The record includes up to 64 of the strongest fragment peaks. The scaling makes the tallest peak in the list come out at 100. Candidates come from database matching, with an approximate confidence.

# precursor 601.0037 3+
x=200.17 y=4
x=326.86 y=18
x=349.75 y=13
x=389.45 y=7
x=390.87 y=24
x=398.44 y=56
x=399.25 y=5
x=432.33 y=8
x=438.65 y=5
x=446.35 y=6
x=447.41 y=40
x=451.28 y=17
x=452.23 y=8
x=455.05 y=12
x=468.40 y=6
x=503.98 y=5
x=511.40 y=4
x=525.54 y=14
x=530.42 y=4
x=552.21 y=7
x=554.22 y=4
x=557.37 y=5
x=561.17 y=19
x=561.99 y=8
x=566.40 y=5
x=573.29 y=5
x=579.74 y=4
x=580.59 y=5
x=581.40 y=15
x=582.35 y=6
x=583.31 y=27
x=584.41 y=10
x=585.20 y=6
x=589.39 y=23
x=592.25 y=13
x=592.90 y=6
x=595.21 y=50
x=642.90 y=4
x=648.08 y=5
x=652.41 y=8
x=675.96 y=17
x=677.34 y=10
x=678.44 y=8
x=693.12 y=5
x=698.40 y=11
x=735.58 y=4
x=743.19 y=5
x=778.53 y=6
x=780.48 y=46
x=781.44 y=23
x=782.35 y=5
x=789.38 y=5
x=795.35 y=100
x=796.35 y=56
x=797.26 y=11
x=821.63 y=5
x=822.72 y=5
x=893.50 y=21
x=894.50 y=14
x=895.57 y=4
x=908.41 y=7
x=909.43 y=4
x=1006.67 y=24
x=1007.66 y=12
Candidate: (+304.21)-YIAQLLPHN(+0.98)EAAR
Confidence: 0.99
PTMs: a TMTpro tag on the N-terminus and deamidation on N9 | Elemental formula: C75[13C]7H130N20[15N]2O23 | Calculated monoisotopic mass: 1799.9855 Da | Mass error: +2.1 ppm | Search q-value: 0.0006 | Source protein: ALK tyrosine kinase receptor (ALK, Q9UM73) | Organism: Homo sapiens | Residues the ladder does not order: N9-A11, A12-R13
Fragment assignments:
x=200.17 y=4 <?>
x=326.86 y=18 <b3 2+>
x=349.75 y=13 <y6 2+>
x=389.45 y=7 <?>
x=390.87 y=24 <b4 2+>
x=398.44 y=56 <y7 2+>
x=399.25 y=5 <?>
x=432.33 y=8 <?>
x=438.65 y=5 <?>
x=446.35 y=6 <?>
x=447.41 y=40 <b5 2+>
x=451.28 y=17 <?>
x=452.23 y=8 <?>
x=455.05 y=12 <y8 2+>
x=468.40 y=6 <b1>
x=503.98 y=5 <b6 2+>
x=511.40 y=4 <y9 2+>
x=525.54 y=14 <?>
x=530.42 y=4 <?>
x=552.21 y=7 <?>
x=554.22 y=4 <?>
x=557.37 y=5 <?>
x=561.17 y=19 <y5>
x=561.99 y=8 <y5 13C>
x=566.40 y=5 <?>
x=573.29 y=5 <?>
x=579.74 y=4 <?>
x=580.59 y=5 <?>
x=581.40 y=15 <b2>
x=582.35 y=6 <b2 13C>
x=583.31 y=27 <?>
x=584.41 y=10 <?>
x=585.20 y=6 <?>
x=589.39 y=23 <?>
x=592.25 y=13 <?>
x=592.90 y=6 <?>
x=595.21 y=50 <p-H2O 3+>
x=642.90 y=4 <?>
x=648.08 y=5 <?>
x=652.41 y=8 <b3>
x=675.96 y=17 <?>
x=677.34 y=10 <?>
x=678.44 y=8 <?>
x=693.12 y=5 <?>
x=698.40 y=11 <y6>
x=735.58 y=4 <?>
x=743.19 y=5 <?>
x=778.53 y=6 <b11 2+>
x=780.48 y=46 <b4>
x=781.44 y=23 <b4 13C>
x=782.35 y=5 <?>
x=789.38 y=5 <?>
x=795.35 y=100 <y7>
x=796.35 y=56 <y7 13C>
x=797.26 y=11 <?>
x=821.63 y=5 <?>
x=822.72 y=5 <?>
x=893.50 y=21 <b5>
x=894.50 y=14 <b5 13C>
x=895.57 y=4 <?>
x=908.41 y=7 <y8>
x=909.43 y=4 <y8 13C>
x=1006.67 y=24 <b6>
x=1007.66 y=12 <b6 13C>

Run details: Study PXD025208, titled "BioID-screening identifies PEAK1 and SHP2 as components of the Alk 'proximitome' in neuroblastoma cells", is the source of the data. The origin of the sample is Homo sapiens. Recorded for this sample: strain: neuroblastoma cell line expressing inducible ALK-BirA*; material: cells; extract: streptavidin pull-down of biotinylated proteins. For digestion, trypsin was used. Spectra from Orbitrap Fusion Lumos, fragmentation method CID. Low-resolution MS/MS; allow 0.5 m/z on fragment masses.